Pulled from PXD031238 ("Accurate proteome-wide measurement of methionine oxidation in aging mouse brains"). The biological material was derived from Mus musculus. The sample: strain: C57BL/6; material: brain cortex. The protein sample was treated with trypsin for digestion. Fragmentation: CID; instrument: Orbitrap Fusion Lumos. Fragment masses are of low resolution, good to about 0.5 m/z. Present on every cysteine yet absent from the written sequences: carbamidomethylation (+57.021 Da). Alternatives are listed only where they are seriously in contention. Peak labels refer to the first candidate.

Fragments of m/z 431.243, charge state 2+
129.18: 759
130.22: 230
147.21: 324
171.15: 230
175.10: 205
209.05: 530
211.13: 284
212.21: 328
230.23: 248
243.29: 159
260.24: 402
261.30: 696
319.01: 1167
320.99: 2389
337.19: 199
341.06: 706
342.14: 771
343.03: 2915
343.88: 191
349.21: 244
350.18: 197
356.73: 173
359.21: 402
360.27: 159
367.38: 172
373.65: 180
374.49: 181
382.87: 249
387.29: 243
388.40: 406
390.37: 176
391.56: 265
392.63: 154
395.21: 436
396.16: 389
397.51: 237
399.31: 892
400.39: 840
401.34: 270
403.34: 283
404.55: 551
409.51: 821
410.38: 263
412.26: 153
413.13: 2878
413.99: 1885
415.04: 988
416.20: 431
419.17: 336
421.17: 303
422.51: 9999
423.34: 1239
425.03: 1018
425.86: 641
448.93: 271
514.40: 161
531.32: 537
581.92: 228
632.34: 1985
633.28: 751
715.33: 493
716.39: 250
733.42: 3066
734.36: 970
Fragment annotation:
  175.10 y1 +R
  359.21 y3 +SP
  531.32 y5 +TA
  632.34 y6 +T
  733.42 y7 +T
  230.23 b2 +KT
  413.13 y4-NH3
  715.33 y7-H2O
  212.21 b2-H2O
  422.51 prec-H2O++
  633.28 y6 isotope
  734.36 y7 isotope
Candidate: KTTTASPR
Est. probability: 0.95
PTMs: none
Intensity explained: 44%
Backbone bonds with an ion: 5 of 7
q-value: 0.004
Protein match: Microtubule-actin cross-linking factor 1, isoforms 6/7 (Macf1, Q69ZZ9)
Location: 3292-3299
Species: Mus musculus
Residues whose order the peaks leave open: T4-A5, S6-P7